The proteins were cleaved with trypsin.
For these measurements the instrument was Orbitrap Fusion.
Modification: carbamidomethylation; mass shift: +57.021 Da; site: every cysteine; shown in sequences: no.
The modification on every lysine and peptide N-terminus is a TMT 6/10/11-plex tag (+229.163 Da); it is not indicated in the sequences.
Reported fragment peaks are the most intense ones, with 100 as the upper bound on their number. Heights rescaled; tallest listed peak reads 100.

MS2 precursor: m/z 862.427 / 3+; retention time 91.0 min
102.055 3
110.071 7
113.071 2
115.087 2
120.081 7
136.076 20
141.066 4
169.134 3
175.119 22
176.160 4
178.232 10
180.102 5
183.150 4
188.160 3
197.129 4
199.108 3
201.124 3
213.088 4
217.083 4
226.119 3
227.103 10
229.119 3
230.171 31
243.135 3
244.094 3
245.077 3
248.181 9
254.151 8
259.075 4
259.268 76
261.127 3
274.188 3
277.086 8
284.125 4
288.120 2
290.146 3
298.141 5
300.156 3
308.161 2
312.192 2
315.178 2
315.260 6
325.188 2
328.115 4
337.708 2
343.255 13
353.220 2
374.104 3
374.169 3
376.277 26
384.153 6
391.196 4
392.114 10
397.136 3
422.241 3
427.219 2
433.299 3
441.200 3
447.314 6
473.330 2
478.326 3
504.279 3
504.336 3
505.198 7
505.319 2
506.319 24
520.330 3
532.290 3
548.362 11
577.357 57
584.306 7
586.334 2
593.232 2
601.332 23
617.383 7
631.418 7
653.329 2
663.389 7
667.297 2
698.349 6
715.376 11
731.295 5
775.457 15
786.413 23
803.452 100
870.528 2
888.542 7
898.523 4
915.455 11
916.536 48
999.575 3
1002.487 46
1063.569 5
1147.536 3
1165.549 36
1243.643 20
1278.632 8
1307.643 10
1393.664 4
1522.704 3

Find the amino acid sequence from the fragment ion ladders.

The precursor's neutral mass is 2584.259 Da, given m/z 862.427 and charge 3+.

Series: y; read from: C-terminus; start: water plus a proton (19.018):
y1 175.119: +156.101 = R
y2 290.146: +115.027 = D
y3 391.196: +101.050 = T
y4 504.279: +113.083 = L/I
y5 601.332: +97.053 = P
y6 715.376: +114.044 = N
y7 786.413: +71.037 = A
y8 915.455: +129.042 = E
y9 1002.487: +87.032 = S
y10 1165.549: +163.062 = Y
y11 1278.632: +113.083 = L/I
y12 1393.664: +115.032 = D
y13 1522.704: +129.040 = E
The whole peptide (MH+) lies 1062.56 above the last y ion, matching an unresolved gap

b ladder (N-terminus first), start = proton (1.007):
b1 343.255: +342.248 = L/I with the terminal +229.16
b2 506.319: +163.064 = Y
b3 577.357: +71.038 = A
b5 803.452: +226.095 = a gap, perhaps E + P
b6 916.536: +113.084 = L/I
b7 1063.569: +147.033 = M(+15.99)
b9 1307.643: +244.074 = a gap, perhaps D + E, or M(+15.99) + P

Reading, N- to C-terminus: LYA[gap 226.095]LM[+15.9949]EDLYSEANPLTDR (unresolved stretches are given as masses). L = Leu or Ile.

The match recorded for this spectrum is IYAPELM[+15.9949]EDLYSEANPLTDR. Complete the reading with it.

The gap of 226.095 is PE, calculated 226.095.
Total: 2584.257 Da calculated, 2584.259 Da from the precursor.

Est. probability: 99%
Explained peaks:
b5: 803.452
b3: 577.357
b6: 916.536
y9: 1002.487
y10: 1165.549
intact tag: 230.171
b2: 506.319
y5: 601.332
y7: 786.413
y1: 175.119
b9-CH4SO: 1243.643
Imm-Y: 136.076
a5: 775.457
b1: 343.255
y8: 915.455
y6: 715.376
internal M[+15.9949]ED: 392.114
internal PE: 227.103
b9: 1307.643
y11: 1278.632
internal M[+15.9949]E: 277.086
a6: 888.542
y5-NH3: 584.306
internal LM[+15.9949]ED: 505.198
a1: 315.260
y6-NH3: 698.349
internal APE: 298.141
b7: 1063.569
internal PELM[+15.9949]ED: 731.295
internal SE: 217.083
y3: 391.196
internal M[+15.9949]E-H2O: 259.075
y12: 1393.664
b6-H2O: 898.523
internal PE-CO: 199.108
internal LM[+15.9949]: 261.127
internal ED: 245.077
y3-NH3: 374.169
internal DL-CO: 201.124
Imm-E: 102.055
internal M[+15.9949]ED-H2O: 374.104
internal DL: 229.119
y2: 290.146
internal EL: 243.135
y4: 504.279
a2: 478.326
y10-H2O: 1147.536
y13: 1522.704
b7-CH4SO: 999.575
internal NPL: 325.188
internal PLTD: 427.219
internal PLT: 312.192
internal SEA: 288.120